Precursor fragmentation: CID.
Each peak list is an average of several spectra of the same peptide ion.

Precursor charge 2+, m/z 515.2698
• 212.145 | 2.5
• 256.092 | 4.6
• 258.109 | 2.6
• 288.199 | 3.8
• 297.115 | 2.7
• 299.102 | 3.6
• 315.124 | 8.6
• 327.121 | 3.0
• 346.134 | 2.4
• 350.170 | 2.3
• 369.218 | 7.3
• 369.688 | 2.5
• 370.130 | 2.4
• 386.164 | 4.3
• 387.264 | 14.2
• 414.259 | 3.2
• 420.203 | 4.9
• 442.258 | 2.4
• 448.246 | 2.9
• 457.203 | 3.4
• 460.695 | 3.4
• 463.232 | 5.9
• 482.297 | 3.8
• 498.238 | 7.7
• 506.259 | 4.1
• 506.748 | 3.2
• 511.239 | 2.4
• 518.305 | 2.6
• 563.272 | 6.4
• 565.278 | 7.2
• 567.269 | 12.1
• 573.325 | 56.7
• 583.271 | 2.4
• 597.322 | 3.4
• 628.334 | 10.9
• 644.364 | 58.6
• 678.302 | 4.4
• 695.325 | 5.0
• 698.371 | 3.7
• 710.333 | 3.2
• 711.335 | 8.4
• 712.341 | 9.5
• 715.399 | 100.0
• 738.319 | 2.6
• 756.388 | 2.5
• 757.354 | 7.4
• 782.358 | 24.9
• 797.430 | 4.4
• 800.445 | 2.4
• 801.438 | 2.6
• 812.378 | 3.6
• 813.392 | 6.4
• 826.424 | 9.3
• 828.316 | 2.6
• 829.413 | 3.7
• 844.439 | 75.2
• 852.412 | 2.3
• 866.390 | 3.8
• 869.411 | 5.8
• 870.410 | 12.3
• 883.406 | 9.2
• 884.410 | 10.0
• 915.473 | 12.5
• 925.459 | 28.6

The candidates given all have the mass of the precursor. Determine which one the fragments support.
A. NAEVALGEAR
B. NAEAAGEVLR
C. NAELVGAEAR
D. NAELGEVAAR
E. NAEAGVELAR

Candidate B. Looking at matched b and y ions, we get 4 for A, 10 for B, 4 for C, 4 for D and 6 for E.

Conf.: 0.99
Marked peaks:
288.199 → y2+
387.264 → y3+
573.325 → y5+
644.364 → y6+
715.399 → y7+
844.439 → y8+
915.473 → y9+
315.124 → b3+
386.164 → b4+
457.203 → b5+
698.371 → y7-NH3+
826.424 → y8-H2O+
297.115 → b3-H2O+
506.259 → p-H2O++
506.748 → p-NH3++
258.109 → internal-AGE